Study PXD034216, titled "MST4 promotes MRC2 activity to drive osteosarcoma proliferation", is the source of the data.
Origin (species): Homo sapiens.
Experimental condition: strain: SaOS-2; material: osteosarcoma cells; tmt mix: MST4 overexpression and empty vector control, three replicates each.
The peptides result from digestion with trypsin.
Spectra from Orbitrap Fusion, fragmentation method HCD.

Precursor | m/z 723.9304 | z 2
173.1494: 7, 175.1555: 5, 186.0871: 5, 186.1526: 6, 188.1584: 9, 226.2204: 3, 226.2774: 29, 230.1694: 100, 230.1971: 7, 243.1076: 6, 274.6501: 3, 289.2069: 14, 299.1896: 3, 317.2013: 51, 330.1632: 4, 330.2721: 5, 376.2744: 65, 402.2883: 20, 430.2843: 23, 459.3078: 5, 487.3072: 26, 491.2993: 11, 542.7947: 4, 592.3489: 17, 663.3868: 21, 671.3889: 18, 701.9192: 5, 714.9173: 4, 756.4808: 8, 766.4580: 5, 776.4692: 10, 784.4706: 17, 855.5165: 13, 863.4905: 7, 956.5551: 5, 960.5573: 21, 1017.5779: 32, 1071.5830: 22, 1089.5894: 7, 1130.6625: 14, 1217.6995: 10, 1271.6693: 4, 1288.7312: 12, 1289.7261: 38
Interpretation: [+229.1629]-SLGPSLATDK[+229.1629], probability 0.99
Mods: a TMT 6/10/11-plex tag on the N-terminus and a TMT 6/10/11-plex tag on K10
Formula: C58[13C]8H113N13[15N]2O20
Calculated mass: 1445.8495 Da
Precursor error: -2.3 ppm
Intensity explained: 75%
Backbone bonds with an ion: 9 of 9
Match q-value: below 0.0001
From protein: Thioredoxin-related transmembrane protein 1 (TMX1, Q9H3N1)
Protein positions: 270-279
Organism: Homo sapiens
Peak labels:
230.17,whole tag
289.21,a1
317.20,b1
376.27,y1
402.29,a2
430.28,b2
459.31,a3
487.31,b3
491.30,y2
592.35,y3
663.39,y4
671.39,b5
714.92,precursor-H2O++
756.48,a6
766.46,b6-H2O
776.47,y5
784.47,b6
855.52,b7
863.49,y6
956.56,b8
960.56,y7
1017.58,y8
1071.58,b9
1130.66,y9